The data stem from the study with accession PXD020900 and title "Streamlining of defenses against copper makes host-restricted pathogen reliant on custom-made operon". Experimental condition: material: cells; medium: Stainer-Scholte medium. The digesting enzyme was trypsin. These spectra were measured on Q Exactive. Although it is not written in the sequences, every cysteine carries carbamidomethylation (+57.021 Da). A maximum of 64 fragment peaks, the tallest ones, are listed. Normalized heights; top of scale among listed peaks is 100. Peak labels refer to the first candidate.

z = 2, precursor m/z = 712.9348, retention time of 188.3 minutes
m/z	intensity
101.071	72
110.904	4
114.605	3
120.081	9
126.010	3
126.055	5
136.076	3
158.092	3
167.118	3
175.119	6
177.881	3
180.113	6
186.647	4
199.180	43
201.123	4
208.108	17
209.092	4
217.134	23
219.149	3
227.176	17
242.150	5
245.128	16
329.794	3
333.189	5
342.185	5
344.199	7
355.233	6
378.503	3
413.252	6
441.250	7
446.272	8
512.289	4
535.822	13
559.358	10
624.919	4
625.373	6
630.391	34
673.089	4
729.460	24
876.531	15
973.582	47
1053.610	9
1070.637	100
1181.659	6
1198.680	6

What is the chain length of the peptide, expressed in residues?
Its length is 13 residues.

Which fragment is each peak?
mz,ion
175.119,y1 +R
333.189,y3 +AS
446.272,y4 +L
559.358,y5 +L
630.391,y6 +A
729.460,y7 +V
876.531,y8 +F
973.582,y9 +P
1070.637,y10 +P
535.822,y10²⁺
1198.680,y11 +Q
227.176,b2 +LL
355.233,b3 +Q
158.092,y1-NH3
245.128,y2-NH3
1053.610,y10-NH3
1181.659,y11-NH3
199.180,a2
242.150,LQ internal
344.199,PFV internal
441.250,PPFV internal
512.289,PPFVA internal
625.373,PPFVAL internal
101.071,Q immonium
120.081,F immonium

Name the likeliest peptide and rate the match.
LLQPPFVALLASR
Conf.: 0.99

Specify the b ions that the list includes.
b2 and b3.

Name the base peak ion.
What appears at m/z 1070.637 is y10, namely the last 10 residues (PPFVALLASR), charge 1+.

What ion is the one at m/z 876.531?
Ion: y8. m/z: 876.531. Corresponds to the last 8 residues (FVALLASR), charge 1+.